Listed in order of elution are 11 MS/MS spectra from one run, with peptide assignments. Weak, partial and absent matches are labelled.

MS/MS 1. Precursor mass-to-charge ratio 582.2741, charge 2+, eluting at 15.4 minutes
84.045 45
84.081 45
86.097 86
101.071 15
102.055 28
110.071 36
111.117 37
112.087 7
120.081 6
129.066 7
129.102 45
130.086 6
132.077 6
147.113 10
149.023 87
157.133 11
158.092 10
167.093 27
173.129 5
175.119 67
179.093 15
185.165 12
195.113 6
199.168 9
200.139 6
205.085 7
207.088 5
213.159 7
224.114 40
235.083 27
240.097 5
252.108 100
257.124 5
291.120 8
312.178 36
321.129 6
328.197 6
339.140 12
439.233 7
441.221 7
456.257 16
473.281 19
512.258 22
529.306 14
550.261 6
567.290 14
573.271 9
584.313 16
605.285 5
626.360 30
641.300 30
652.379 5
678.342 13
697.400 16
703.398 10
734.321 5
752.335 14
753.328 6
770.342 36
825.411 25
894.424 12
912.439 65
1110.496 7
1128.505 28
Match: GH[+57.0215]SFTTTAER (doubtful, 35%)
Measured neutral mass: 1162.534 Da
Annotated peaks:
175.119	y1
678.342	y6
825.411	y7
912.439	y8
252.108	b2
339.140	b3
158.092	y1-NH3
894.424	y8-H2O
321.129	b3-H2O
224.114	a2
573.271	precursor-H2O++
84.045	imm. E-H2O
102.055	imm. E
110.071	imm. H
112.087	imm. R-NH3
120.081	imm. F

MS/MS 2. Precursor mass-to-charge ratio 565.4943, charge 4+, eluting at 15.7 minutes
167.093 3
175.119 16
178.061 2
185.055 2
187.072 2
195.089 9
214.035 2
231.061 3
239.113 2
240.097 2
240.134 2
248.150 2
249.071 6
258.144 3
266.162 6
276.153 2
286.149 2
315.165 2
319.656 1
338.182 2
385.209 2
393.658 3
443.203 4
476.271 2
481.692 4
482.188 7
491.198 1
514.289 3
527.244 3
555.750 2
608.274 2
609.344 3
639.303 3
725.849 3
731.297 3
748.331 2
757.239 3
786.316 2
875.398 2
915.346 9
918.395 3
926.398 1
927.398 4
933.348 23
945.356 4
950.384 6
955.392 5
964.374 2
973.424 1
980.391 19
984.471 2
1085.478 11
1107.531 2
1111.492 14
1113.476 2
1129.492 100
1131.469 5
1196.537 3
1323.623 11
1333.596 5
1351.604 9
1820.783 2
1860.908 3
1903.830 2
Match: HKHTEDHVETHVEN[+0.9840]GSTADD (fairly confident, 85%)
Mods: deamidation on N14 | Error: +0.4 ppm | Matched intensity: 17% | Cleavages seen: 8 of 19 | Measured neutral mass: 2257.948 Da
Annotated peaks:
249.071	y2
266.162	b2
748.331	b6
443.203	b7++
984.471	b8
1351.604	b11
725.849	b12++
527.244	b13+++
231.061	y2-H2O
248.150	b2-H2O
385.209	b3-H2O
731.297	b6-NH3
1196.537	b10-H2O
1333.596	b11-H2O
1820.783	b16-H2O
1323.623	a11

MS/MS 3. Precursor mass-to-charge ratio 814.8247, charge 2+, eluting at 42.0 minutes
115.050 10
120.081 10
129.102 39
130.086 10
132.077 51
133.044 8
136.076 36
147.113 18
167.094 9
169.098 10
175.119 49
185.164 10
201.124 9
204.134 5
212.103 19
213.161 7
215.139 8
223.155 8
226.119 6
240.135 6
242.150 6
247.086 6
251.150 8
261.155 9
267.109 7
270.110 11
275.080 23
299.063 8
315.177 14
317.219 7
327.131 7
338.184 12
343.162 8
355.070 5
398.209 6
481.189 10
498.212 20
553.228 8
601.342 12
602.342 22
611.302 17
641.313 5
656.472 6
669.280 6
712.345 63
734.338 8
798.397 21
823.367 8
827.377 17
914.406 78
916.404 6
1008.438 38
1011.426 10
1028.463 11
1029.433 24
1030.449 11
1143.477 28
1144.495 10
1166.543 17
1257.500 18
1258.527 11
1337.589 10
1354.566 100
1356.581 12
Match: NC[+57.0215]PNNN[+0.9840]SDTLC[+57.0215]YR (fairly confident, 95%)
Mods: carbamidomethylation on C2, deamidation on N6 and carbamidomethylation on C11 | Error: -0.4 ppm | Matched intensity: 51% | Cleavages seen: 11 of 12 | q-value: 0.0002 | Measured neutral mass: 1627.635 Da
Annotated peaks:
175.119	y1
338.184	y2
498.212	y3
611.302	y4
712.345	y5
827.377	y6
914.406	y7
1029.433	y8
1143.477	y9
1257.500	y10
1354.566	y11
275.080	b2
481.189	y3-NH3
1011.426	y8-H2O
669.280	y11-NH3++
247.086	a2
212.103	int PN
215.139	int TL
133.044	imm. C(cam)
136.076	imm. Y

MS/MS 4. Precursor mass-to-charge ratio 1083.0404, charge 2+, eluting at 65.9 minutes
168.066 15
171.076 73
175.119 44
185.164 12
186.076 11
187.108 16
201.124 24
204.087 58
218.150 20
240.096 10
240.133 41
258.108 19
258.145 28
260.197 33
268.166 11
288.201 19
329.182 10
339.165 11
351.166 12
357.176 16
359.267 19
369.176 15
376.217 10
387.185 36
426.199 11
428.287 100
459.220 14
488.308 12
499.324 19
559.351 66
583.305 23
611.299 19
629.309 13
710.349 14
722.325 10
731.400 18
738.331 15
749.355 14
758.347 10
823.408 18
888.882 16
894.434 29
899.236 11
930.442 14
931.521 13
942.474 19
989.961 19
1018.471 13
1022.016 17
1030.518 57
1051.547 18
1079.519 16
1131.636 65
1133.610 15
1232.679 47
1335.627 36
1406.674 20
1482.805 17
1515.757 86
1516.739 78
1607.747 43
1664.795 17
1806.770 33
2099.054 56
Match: EKELEM[+15.9949]QTKDEEVAEVLK via the M+1 peak (fairly confident, 90%)
Mods: oxidation on M6 | Matched intensity: 18% | Cleavages seen: 8 of 17 | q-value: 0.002 | Measured neutral mass: 2164.066 Da (M+1 peak)
Annotated peaks:
260.197	y2
359.267	y3
488.308	y4
559.351	y5
1664.795	y14
258.145	b2
387.185	b3
629.309	b5
240.133	b2-H2O
369.176	b3-H2O
611.299	b5-H2O
758.347	b6-H2O

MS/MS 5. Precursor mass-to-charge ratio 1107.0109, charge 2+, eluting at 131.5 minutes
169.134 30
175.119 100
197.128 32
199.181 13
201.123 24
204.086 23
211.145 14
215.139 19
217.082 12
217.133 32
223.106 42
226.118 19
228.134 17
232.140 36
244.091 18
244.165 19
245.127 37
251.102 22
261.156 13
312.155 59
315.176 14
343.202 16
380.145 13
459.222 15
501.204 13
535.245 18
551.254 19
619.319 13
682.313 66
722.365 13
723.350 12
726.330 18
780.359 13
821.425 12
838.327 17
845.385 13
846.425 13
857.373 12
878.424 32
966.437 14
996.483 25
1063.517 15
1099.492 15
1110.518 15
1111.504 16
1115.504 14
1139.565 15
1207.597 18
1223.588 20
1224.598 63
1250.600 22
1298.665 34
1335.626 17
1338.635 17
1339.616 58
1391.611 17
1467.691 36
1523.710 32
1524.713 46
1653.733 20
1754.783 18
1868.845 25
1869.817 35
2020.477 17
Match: FPVDTEGQDLN[+0.9840]SNIFSSEGR (fairly confident, 85%) / FPVDTEGQ[+0.9840]DLNSNIFSSEGR (doubtful, 5%)
Mods: deamidation on N11 | Error: +6.9 ppm | Matched intensity: 52% | Cleavages seen: 14 of 19 | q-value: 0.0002 | Measured neutral mass: 2212.007 Da
Annotated peaks, assuming the first:
175.119	y1
232.140	y2
535.245	y5
682.313	y6
996.483	y9
1111.504	y10
1224.598	y11
1339.616	y12
1467.691	y13
1524.713	y14
1653.733	y15
1754.783	y16
1869.817	y17
245.127	b2
459.222	b4
857.373	b8-NH3
217.133	a2
169.134	int PV-CO
197.128	int PV
217.082	int DT
228.134	int NI
244.091	int QD
312.155	int PVD

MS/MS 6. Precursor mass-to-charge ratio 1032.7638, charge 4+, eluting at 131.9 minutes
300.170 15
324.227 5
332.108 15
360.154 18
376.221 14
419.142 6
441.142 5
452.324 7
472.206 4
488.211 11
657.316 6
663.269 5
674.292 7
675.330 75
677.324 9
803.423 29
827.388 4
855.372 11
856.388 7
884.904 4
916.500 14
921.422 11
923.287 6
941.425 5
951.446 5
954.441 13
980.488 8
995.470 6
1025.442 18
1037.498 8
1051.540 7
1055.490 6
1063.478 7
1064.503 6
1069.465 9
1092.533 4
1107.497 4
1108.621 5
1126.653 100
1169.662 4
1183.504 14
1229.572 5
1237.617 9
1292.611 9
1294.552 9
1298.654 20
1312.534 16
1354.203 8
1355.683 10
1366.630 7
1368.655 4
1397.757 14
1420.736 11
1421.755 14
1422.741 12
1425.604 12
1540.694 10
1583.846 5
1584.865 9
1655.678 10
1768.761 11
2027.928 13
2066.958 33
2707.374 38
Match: SDESPFDQWTVKPSPEHDSFQVIESKPLLKPSDTAGK via the M+1 peak (fairly confident, 85%)
Mods: none | Matched intensity: 47% | Cleavages seen: 9 of 36 | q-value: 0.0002 | Measured neutral mass: 4127.026 Da (M+1 peak)
Annotated peaks:
376.221	y4
675.330	y7
803.423	y8
916.500	y9
1126.653	y11
2707.374	y25
1354.203	y25++
332.108	b3
419.142	b4
663.269	b6
657.316	y7-H2O
1108.621	y11-H2O
1540.694	b27-H2O++
324.227	int PLL
360.154	int PFD
452.324	int KPLL
472.206	int PSDTA
488.211	int PFDQ
674.292	int PFDQW

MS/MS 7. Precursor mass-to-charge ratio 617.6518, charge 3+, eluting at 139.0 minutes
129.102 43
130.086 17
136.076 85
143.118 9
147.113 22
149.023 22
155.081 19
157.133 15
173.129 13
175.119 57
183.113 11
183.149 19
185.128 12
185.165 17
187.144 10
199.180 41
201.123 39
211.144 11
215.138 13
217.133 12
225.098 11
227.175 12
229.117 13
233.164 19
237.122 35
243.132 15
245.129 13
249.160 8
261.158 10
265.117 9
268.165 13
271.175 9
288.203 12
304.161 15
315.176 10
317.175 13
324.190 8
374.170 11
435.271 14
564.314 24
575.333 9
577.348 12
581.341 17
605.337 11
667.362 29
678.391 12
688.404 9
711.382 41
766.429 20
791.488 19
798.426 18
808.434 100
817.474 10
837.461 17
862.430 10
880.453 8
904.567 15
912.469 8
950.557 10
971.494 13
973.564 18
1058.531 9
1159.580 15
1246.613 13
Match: PGILSHSTSYPFEFLR (confident, 99%)
Mods: none | Error: -1.5 ppm | Matched intensity: 39% | Cleavages seen: 12 of 15 | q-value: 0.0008 | Measured neutral mass: 1849.934 Da
Annotated peaks:
175.119	y1
288.203	y2
435.271	y3
564.314	y4
711.382	y5
808.434	y6
971.494	y7
1058.531	y8
1159.580	y9
1246.613	y10
155.081	b2
268.165	b3
605.337	b6
880.453	b9
271.175	y2-NH3
577.348	a6
374.170	int PFE
136.076	imm. Y

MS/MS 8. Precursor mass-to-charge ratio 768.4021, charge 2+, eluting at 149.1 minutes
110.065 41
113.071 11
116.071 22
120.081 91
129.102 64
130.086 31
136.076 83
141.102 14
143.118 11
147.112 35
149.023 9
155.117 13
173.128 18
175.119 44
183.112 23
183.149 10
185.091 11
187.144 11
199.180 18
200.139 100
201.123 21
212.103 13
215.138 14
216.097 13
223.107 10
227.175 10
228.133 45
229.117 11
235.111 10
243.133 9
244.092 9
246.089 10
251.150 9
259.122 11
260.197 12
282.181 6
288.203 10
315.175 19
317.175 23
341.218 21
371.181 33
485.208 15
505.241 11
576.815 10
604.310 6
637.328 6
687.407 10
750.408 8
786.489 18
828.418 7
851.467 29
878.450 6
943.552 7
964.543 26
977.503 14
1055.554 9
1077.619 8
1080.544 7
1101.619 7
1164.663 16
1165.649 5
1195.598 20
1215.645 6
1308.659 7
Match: NLIDTQ[+0.9840]SFDQLIK (tentative, 50%) / NLIDTQSFDQ[+0.9840]LIK (doubtful, 35%)
Measured neutral mass: 1534.790 Da
Annotated peaks, assuming the first:
147.112	y1
260.197	y2
1080.544	y9
1308.659	y11
228.133	b2
341.218	b3
129.102	y1-H2O
130.086	y1-NH3
200.139	a2
120.081	imm. F

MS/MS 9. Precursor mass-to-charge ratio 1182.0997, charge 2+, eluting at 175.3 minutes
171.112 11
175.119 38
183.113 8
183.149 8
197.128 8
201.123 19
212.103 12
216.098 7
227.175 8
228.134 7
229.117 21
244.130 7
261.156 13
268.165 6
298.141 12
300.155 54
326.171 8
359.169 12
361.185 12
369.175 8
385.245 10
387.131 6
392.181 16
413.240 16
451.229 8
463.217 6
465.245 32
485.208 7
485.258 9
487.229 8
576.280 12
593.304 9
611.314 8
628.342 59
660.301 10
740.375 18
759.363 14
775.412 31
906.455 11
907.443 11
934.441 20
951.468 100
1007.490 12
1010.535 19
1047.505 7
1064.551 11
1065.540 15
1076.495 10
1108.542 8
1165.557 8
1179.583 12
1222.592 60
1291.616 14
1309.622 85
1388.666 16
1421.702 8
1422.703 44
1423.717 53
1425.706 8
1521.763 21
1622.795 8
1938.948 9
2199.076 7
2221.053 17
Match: LGELLN[+0.9840]NSTLQDIPNFQGFNK (tentative, 40%) / LGELLNN[+0.9840]STLQDIPNFQGFNK (doubtful, 25%) / LGELLNNSTLQDIPNFQGFNK via the M+1 peak (doubtful, 20%) / LGELLNNSTLQ[+0.9840]DIPNFQGFNK (doubtful, 10%)
Measured neutral mass: 2362.185 Da
Annotated peaks, assuming the first:
261.156	y2
465.245	y4
593.304	y5
740.375	y6
951.468	y8
1064.551	y9
1179.583	y10
1521.763	y13
171.112	b2
300.155	b3
413.240	b4
244.130	y2-NH3
576.280	y5-NH3
934.441	y8-NH3
1938.948	b18-NH3
2199.076	b20-H2O
385.245	a4
326.171	int DIP
359.169	int PNF
487.229	int PNFQ

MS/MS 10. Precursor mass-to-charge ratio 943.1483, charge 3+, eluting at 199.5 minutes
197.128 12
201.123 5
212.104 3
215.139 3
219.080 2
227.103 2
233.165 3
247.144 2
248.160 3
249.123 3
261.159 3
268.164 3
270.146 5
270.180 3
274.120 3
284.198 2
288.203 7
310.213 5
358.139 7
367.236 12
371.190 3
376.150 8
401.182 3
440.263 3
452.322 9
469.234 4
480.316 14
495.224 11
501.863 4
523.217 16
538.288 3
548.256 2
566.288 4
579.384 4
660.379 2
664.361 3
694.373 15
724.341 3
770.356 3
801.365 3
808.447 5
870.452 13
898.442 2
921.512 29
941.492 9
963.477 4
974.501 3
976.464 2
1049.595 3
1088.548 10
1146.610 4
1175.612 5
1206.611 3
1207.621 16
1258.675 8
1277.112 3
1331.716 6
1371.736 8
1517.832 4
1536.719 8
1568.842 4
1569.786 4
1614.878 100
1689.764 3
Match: FKQTDWSSVDYVLGLFAPNHLAYR (tentative, 60%)
Measured neutral mass: 2826.423 Da
Annotated peaks:
870.452	y7
941.492	y8
1088.548	y9
1258.675	y11
1371.736	y12
1569.786	b13

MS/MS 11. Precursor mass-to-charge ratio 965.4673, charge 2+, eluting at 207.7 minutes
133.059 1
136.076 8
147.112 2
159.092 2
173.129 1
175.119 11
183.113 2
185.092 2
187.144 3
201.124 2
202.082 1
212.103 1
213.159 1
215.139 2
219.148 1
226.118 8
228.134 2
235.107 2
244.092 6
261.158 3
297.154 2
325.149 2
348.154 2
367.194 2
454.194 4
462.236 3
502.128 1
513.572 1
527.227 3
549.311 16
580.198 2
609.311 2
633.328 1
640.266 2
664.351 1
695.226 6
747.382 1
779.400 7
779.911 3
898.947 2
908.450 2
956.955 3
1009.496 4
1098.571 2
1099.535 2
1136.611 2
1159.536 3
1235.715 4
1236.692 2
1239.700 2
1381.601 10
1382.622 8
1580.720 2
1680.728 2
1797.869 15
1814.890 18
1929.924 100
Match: DQEGQDVLLFVDNIFR with a sodium ion in place of a proton (+21.982 Da) (unlocalised) (tentative, 40%)
Measured neutral mass: 1928.920 Da
Annotated peaks:
175.119	y1
549.311	y4
664.351	y5
1235.715	y10
1814.890	y15
244.092	b2
580.198	b5
695.226	b6
1381.601	b12
1797.869	y15-NH3
898.947	y15-H2O++
956.955	precursor-NH3++
1929.924	precursor

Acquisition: The analysed material came from Schistosoma mansoni. Conditions of this sample: material: male posterior third (back end); time: adult, 45 days after mouse infection; sex: male. Proteins were digested with trypsin.